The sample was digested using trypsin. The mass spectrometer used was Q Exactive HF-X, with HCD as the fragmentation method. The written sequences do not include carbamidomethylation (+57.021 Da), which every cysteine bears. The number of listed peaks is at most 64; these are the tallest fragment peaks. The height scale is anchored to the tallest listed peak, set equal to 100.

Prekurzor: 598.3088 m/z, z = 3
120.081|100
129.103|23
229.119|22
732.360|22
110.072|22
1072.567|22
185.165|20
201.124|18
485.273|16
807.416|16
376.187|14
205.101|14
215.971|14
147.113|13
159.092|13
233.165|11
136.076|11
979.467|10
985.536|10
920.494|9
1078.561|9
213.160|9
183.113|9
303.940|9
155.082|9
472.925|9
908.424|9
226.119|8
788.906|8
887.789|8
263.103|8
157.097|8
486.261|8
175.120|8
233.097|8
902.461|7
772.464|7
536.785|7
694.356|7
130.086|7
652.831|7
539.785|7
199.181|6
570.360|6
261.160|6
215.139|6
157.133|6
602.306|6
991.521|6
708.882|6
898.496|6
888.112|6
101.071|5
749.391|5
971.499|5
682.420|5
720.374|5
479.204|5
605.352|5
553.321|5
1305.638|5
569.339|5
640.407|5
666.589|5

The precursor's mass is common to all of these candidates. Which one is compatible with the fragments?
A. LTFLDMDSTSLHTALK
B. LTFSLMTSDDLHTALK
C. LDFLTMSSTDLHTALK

Option C: LDFLTMSSTDLHTALK. Totals of matched b and y ions: 7 for A, 4 for B and 11 for C.

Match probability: 0.99
Identified fragments:
| m/z | ion |
|---|---|
| 147.113 | y1 |
| 569.339 | y5 |
| 682.420 | y6 |
| 898.496 | y8 |
| 985.536 | y9 |
| 1072.567 | y10 |
| 536.785 | y10²⁺ |
| 602.306 | y11²⁺ |
| 652.831 | y12²⁺ |
| 229.119 | b2 |
| 376.187 | b3 |
| 129.103 | y1-H2O |
| 130.086 | y1-NH3 |
| 201.124 | a2 |
| 110.072 | immonium H |
| 120.081 | immonium F |